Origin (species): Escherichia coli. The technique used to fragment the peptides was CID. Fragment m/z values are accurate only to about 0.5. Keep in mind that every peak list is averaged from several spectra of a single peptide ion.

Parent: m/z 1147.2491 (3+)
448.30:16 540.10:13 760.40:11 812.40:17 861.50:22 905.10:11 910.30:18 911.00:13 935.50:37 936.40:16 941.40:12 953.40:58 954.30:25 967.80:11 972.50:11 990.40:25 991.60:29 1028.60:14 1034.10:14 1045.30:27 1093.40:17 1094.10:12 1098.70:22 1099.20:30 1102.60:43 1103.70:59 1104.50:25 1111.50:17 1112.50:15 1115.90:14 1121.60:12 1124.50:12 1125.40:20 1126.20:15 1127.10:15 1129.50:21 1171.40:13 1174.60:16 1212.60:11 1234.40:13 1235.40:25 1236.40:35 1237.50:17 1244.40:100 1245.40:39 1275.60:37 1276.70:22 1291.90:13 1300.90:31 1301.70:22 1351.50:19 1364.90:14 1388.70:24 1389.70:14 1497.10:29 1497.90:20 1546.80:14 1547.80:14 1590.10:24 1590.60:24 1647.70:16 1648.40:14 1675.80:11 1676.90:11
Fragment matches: y4+ 448.30, y7+ 760.40, y8+ 861.50, y9+ 990.40, y10+ 1103.70, y11+ 1174.60, y12+ 1275.60, y13+ 1388.70, y15+ 1546.80, y16+ 1675.80, y20++ 1045.30, y21++ 1102.60, y24++ 1244.40, y25++ 1300.90, y26++ 1364.90, y26+++ 910.30, y28+++ 967.80, b5+ 540.10, b9+ 953.40, b11+ 1121.60, b12+ 1236.40, b13+ 1351.50, b29++ 1497.10, b31++ 1590.10, b32++ 1647.70, b32+++ 1098.70, b9-H2O+ 935.50, b22-H2O++ 1124.50, b9+ M+1 954.30, y10+ M+1 1104.50, b12+ M+1 1237.50, y12+ M+1 1276.70, y13+ M+1 1389.70, y15+ M+1 1547.80, y16+ M+1 1676.90
Proposed peptide: Q[-17.0265]VEEAGDKLPADDKTAIESALTALETALKGEDK, 99%
Elemental formula: C147H243N37O57
Theoretical neutral mass: 3438.7254 Da
Matched intensity: 64%
Protein: Chaperone protein DnaK (dnaK, P0A6Y8)
Location: 549-581
Taxon: Escherichia coli
Residues the ladder does not order: Q1-A5, G6-D7, P10-A11, K14-I17, S19-A20, A27-K29, G30-E31